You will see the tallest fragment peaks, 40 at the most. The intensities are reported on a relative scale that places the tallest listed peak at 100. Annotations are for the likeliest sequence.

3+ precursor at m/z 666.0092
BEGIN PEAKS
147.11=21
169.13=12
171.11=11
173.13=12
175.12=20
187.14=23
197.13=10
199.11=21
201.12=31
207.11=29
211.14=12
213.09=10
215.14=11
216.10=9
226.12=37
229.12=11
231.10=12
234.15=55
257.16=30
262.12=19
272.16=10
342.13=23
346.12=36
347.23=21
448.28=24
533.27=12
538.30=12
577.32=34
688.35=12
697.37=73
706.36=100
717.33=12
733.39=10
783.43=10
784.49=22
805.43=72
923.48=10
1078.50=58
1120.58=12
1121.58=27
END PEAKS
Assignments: y1 147.11, y2 234.15, y3 347.23, y4 448.28, y5 577.32, y6 706.36, y7 805.43, b2 257.16, b4 533.27, b6 733.39, b9 1078.50, y6-H2O 688.35, int. SL-CO 173.13, int. LT-CO 187.14, int. LT-H2O 197.13, int. SL 201.12, int. TE-H2O 213.09, int. LT 215.14, int. DL 229.12, int. TE 231.10, int. TED 346.12
Putative peptide: (cam)-AKFESLTEDLVEETISK - 0.55 / AK(cam)FESLTEDLVEETISK - 0.15
Neutral mass: 1995.006 Da

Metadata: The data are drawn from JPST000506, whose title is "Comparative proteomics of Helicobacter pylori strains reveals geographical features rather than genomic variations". Cleaved with trypsin.